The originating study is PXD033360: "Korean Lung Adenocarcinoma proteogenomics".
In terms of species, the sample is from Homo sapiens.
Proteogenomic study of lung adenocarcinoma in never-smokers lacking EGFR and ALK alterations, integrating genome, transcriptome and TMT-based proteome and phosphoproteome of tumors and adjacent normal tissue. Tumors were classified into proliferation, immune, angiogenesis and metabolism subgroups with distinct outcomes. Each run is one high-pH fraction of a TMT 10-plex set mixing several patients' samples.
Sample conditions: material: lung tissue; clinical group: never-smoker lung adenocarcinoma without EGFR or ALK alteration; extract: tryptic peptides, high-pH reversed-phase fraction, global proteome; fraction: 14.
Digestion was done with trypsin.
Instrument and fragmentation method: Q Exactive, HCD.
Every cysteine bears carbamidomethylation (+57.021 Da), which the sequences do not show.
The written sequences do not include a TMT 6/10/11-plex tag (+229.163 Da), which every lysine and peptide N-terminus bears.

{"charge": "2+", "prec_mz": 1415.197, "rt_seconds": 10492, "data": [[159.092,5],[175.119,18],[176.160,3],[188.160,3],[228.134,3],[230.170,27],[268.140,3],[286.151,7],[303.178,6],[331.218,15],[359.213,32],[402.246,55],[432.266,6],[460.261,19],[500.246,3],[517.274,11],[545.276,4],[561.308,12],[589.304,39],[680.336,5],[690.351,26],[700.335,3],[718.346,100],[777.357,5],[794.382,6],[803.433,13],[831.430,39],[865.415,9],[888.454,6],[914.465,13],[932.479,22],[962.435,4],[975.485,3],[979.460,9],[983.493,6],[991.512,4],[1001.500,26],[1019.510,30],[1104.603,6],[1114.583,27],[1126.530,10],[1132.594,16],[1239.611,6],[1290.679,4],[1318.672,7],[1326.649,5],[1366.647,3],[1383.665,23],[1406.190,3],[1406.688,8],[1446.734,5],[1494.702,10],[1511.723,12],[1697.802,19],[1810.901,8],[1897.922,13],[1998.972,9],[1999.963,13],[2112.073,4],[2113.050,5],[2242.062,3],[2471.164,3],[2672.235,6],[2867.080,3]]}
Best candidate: ETEEITSLWQGSLFNANYDVQR, 0.99
Mods: only the fixed ones; Matched intensity: 94%; Backbone bonds with an ion: 21 of 21; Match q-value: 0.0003; Protein: LRP chaperone MESD (MESD, Q14696); Residues: 128-149; Measured neutral mass: 2828.379 Da
Fragment matches:
159.092  imm W
175.119  y1
228.134  internal VQ
230.170  intact tag
286.151  y2-NH3
303.178  y2
331.218  a1
359.213  b1
402.246  y3
432.266  a2
460.261  b2
500.246  y4-NH3
517.274  y4
561.308  a3
589.304  b3
680.336  y5
690.351  a4
700.335  b4-H2O
718.346  b4
777.357  y6-NH3
794.382  y6
803.433  a5
831.430  b5
865.415  y7
914.465  b6-H2O
932.479  b6
962.435  y8-NH3
979.460  y8
991.512  a7
1001.500  b7-H2O
1019.510  b7
1104.603  a8
1114.583  b8-H2O
1126.530  y9
1132.594  b8
1239.611  y10
1290.679  a9
1318.672  b9
1326.649  y11
1366.647  y12-NH3
1383.665  y12
1406.190  p-H2O^2+
1406.688  p-NH3^2+
1446.734  b10
1494.702  y13-NH3
1511.723  y13
1697.802  y14
1810.901  y15
1897.922  y16
1998.972  y17
1999.963  y17 13C